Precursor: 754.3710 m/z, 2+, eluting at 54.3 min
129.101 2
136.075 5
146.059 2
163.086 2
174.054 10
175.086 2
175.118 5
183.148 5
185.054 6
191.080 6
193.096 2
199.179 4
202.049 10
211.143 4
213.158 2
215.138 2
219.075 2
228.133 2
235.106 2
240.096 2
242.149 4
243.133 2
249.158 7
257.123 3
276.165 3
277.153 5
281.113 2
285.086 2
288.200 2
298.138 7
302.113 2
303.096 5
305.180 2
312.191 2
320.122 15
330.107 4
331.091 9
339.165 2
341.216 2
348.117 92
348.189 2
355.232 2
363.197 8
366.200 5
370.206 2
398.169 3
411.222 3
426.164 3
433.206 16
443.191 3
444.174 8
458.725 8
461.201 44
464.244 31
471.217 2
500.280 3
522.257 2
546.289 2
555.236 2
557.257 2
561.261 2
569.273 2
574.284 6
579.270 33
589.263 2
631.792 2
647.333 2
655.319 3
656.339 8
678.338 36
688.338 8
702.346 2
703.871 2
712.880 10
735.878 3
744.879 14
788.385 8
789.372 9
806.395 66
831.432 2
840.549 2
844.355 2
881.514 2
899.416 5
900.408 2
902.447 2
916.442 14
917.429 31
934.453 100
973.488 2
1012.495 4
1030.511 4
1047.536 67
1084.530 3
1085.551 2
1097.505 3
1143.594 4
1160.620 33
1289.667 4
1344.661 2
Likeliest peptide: W[Dioxidation]ELLQQVDTSTR [fairly confident]
Chemical formula: C64H102N18O24; Precursor mass error: -2.6 ppm; Explained intensity: 75%; Cleavages seen: 11 of 11; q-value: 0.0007; Protein match: Keratin, type II cytoskeletal 1 (KRT1, P04264); Species: Homo sapiens; Precursor neutral mass: 1506.727 Da; Residues whose order the peaks leave open: none
Annotation:
175.118 y1+
191.080 a1+
215.138 internal-EL-CO
228.133 internal-QV
242.149 internal-LQ
243.133 internal-EL
257.123 internal-QQ
276.165 y2+
320.122 a2+
330.107 b2-H2O+
348.117 b2+
355.232 internal-LLQ
363.197 y3+
370.206 internal-LQQ
433.206 a3+
443.191 b3-H2O+
458.725 y8-H2O++
461.201 b3+
464.244 y4+
471.217 internal-QQVD
546.289 a4+
561.261 y5-H2O+
574.284 b4+
579.270 y5+
678.338 y6+
702.346 b5+
788.385 y7-H2O+
789.372 y7-NH3+
806.395 y7+
916.442 y8-H2O+
917.429 y8-NH3+
934.453 y8+
1030.511 y9-NH3+
1047.536 y9+
1143.594 y10-NH3+
1160.620 y10+
1289.667 y11+

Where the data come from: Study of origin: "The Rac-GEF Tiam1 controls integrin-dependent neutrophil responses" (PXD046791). The biological source of the sample is Mus musculus. The sample: material: neutrophils; treatment: fMLP; bait GST-Rac1-G15A; extract: GST-Rac1-G15A pull-down, high-pH reversed-phase fractions. Proteins were digested with trypsin. Spectra were recorded on Orbitrap Fusion Lumos using HCD fragmentation.